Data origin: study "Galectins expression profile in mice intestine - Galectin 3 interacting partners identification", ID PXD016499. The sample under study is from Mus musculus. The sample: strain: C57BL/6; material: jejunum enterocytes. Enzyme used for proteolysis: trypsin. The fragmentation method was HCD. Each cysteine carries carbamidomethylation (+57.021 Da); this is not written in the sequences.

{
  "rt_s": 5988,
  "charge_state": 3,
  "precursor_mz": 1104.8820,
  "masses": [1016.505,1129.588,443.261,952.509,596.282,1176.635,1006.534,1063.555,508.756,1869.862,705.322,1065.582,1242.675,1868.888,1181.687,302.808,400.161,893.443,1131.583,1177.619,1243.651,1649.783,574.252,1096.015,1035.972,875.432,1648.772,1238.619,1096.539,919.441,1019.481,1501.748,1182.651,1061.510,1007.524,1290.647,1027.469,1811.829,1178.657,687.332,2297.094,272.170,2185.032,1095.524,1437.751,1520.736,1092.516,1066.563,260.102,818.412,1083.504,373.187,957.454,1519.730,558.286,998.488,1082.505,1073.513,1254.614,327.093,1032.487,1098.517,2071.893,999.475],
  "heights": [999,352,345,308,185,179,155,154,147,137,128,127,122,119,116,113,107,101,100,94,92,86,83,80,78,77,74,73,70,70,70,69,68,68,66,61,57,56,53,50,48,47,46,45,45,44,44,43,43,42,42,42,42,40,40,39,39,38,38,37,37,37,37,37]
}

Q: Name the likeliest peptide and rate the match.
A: DFHPVPSIIGINNDEYGW(ox)ILPTIM(ox)DPAQK (90%)

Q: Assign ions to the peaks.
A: 260.102 [int. GW(ox)]; 373.187 [int. GW(ox)I]; 400.161 [b3]; 443.261 [y4]; 508.756 [y9^2+]; 558.286 [y5]; 574.252 [int. PTIM(ox)D]; 596.282 [b5]; 705.322 [y6]; 818.412 [y7]; 875.432 [b8-18]; 893.443 [b8]; 919.441 [y8]; 952.509 [y9-64]; 998.488 [y9-18]; 999.475 [y9-17]; 1006.534 [b9]; 1016.505 [y9]; 1027.469 [b18-17^2+]; 1035.972 [b18^2+]; 1063.555 [b10]; 1083.504 [b19-18^2+]; 1092.516 [b19^2+]; 1129.588 [y10]; 1176.635 [b11]; 1242.675 [y11]; 1501.748 [y13]; 1519.730 [b14]; 1520.736 [b14 isotope]; 1648.772 [b15]; 1649.783 [b15 isotope]; 1811.829 [b16]; 1868.888 [b17]; 2297.094 [b20]